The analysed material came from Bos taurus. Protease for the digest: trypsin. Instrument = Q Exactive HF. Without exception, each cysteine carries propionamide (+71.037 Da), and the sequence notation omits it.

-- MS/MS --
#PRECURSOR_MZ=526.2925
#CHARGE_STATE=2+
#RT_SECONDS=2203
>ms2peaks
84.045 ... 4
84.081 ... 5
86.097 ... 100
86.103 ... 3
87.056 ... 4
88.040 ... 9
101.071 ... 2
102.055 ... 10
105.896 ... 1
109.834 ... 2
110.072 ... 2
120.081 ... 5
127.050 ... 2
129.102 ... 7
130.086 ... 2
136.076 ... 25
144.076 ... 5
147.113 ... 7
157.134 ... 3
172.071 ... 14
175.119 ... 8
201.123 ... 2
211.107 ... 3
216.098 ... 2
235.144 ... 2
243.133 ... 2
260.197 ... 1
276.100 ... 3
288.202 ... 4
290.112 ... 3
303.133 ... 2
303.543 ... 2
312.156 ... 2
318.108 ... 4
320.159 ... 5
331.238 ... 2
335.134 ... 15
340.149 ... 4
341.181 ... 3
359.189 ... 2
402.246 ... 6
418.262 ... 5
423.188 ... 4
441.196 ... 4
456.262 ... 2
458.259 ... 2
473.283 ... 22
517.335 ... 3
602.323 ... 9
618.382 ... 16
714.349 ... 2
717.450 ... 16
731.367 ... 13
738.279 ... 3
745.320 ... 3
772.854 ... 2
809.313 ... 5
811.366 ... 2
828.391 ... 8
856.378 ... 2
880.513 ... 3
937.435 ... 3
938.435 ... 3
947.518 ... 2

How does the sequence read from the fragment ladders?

The precursor ion (m/z 526.2925, charge 2+) has a neutral mass of 1050.570 Da.

The y series goes from the C-terminus, and its starting value is water plus a proton (19.018):
y1 147.113: +128.095 = K
y2 260.197: +113.084 = L/I
y3 331.238: +71.041 = A
y4 418.262: +87.024 = S
y5 517.335: +99.073 = V
y6 618.382: +101.047 = T
y7 717.450: +99.068 = V
y8 880.513: +163.063 = Y
Subtracting the last y ion from MH+: 171.06 = a gap that fits G + N (order open)

The b series goes from the N-terminus, and its starting value is a proton (1.007):
b2 172.071: +171.064 = a gap that fits G + N (order open)
b3 335.134: +163.063 = Y

Reading, N- to C-terminus: {171.064}YVTVSALK (unresolved stretches are given as masses). L stands for leucine or isoleucine, which have the same mass.

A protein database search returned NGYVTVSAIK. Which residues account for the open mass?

Gap 171.064 -> NG (171.064)
Whole peptide: calculated 1050.571 Da, measured 1050.570.

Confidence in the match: confident
Peak identities: 147.113 -> y1; 260.197 -> y2; 331.238 -> y3; 418.262 -> y4; 517.335 -> y5; 618.382 -> y6; 717.450 -> y7; 880.513 -> y8; 172.071 -> b2; 335.134 -> b3; 129.102 -> y1-H2O; 130.086 -> y1-NH3; 318.108 -> b3-NH3; 87.056 -> a1; 144.076 -> a2; 201.123 -> internal VT; 320.159 -> internal GYV; 84.081 -> Imm-K-NH3; 86.097 -> Imm-L/I; 136.076 -> Imm-Y